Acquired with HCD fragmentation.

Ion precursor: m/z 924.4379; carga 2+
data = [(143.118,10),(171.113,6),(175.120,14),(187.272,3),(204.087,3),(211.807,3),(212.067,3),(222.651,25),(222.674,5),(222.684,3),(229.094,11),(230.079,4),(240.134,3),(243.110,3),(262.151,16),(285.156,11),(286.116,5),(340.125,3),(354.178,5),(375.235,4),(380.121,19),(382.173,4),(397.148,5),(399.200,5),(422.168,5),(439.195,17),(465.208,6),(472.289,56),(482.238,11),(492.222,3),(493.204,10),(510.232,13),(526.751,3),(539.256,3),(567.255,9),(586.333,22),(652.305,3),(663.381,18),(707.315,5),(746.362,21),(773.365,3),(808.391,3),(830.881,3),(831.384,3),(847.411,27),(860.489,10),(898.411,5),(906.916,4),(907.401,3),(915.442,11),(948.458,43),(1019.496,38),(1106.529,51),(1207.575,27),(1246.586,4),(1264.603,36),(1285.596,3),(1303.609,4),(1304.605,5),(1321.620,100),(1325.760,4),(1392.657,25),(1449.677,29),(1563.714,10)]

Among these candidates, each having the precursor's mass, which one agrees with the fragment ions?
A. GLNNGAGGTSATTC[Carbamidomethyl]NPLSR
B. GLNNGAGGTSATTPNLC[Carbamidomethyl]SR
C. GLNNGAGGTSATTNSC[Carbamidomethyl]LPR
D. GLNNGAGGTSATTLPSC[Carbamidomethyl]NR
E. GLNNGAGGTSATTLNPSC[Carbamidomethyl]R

Choice A, GLNNGAGGTSATTC[Carbamidomethyl]NPLSR.

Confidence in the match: secure
Peaks accounted for:
* 175.120 = y1
* 262.151 = y2
* 375.235 = y3
* 472.289 = y4
* 586.333 = y5
* 746.362 = y6
* 847.411 = y7
* 948.458 = y8
* 1019.496 = y9
* 1106.529 = y10
* 1207.575 = y11
* 1264.603 = y12
* 1321.620 = y13
* 1392.657 = y14
* 1449.677 = y15
* 1563.714 = y16
* 171.113 = b2
* 285.156 = b3
* 399.200 = b4
* 1246.586 = y12-H2O
* 1303.609 = y13-H2O
* 652.305 = y13-H2O^2
* 773.365 = y16-H2O^2
* 382.173 = b4-NH3
* 439.195 = b5-NH3
* 510.232 = b6-NH3
* 567.255 = b7-NH3
* 143.118 = a2
* 915.442 = parent-H2O^2
* 229.094 = internal NN
* 243.110 = internal NGA
* 286.116 = internal NNG
* 1304.605 = y13-H2O M+1